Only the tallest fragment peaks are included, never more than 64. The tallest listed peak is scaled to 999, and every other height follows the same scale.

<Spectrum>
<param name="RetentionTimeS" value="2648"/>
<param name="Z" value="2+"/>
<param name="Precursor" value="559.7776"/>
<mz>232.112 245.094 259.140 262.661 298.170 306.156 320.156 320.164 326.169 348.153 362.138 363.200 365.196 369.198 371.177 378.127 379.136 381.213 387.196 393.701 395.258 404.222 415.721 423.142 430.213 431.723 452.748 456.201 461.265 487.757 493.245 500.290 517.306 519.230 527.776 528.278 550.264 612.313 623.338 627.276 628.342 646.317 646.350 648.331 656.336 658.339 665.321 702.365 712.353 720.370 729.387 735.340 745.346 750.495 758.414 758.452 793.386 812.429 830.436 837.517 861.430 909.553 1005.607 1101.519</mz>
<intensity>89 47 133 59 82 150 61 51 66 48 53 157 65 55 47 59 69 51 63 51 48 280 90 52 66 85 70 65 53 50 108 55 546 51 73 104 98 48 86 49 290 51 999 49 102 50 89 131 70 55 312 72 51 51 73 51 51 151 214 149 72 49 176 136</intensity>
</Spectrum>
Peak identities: 259.140 y2-NH3, 326.169 b3, 387.196 y3-NH3, 404.222 y3, 517.306 y4, 527.776 parent-CH4SO++, 628.342 y5-H2O, 646.350 y5, 729.387 y6-CH4SO, 793.386 y6, 830.436 y7-CH4SO
What it could be:
#1 [Gln->pyro-Glu]-QLTM[Oxidation]EIQTR [very strong]
Mass error: -2.8 ppm; Backbone bonds with an ion: 4 of 8

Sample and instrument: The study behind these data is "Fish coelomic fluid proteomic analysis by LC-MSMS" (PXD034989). The sample was digested using trypsin. Instrument = timsTOF Pro.